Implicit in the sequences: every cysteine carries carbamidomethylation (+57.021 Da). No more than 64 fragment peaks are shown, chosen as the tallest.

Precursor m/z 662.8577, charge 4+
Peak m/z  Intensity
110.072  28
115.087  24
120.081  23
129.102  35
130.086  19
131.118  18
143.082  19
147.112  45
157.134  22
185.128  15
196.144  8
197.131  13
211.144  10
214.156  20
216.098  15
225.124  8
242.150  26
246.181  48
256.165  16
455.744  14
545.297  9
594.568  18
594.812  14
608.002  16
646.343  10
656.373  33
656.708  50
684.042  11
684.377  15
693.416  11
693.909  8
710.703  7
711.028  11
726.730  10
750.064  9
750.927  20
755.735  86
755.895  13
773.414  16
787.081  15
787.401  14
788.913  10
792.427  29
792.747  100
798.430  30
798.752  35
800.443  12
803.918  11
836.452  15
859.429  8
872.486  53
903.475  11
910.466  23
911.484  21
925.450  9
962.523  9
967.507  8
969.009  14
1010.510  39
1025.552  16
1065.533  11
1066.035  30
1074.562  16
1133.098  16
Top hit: AAIQSQLDGVRTGLSQLHNALNDVK - 90%
Modified residues: none
Chemical formula: C112H190N36O38
Monoisotopic mass: 2647.4042 Da
Precursor error: -0.9 ppm
Intensity explained: 36%
Neutral mass: 2647.402 Da
Order not shown by the fragments: G9-L17, N19-D23
Ions assigned: 147.11 y1, 246.18 y2, 773.41 y7, 910.47 y8, 455.74 y8++, 608.00 y17+++, 969.01 y18++, 646.34 y18+++, 1025.55 y19++, 684.04 y19+++, 726.73 y20+++, 1133.10 y21++, 755.74 y21+++, 143.08 b2, 256.17 b3, 129.10 y1-H2O, 130.09 y1-NH3, 115.09 a2, 110.07 imm(H), 684.38 y19+++ iso1

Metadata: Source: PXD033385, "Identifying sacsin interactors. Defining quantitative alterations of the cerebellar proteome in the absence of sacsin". The study covers Homo sapiens and Mus musculus. Experimental condition: strain: C57BL/6; material: cerebellum; genotype: wild type; extract: whole tissue lysate (8 M urea); method: Orbitrap Exploris 480. The proteins underwent trypsin digestion. Fragmentation was carried out by HCD.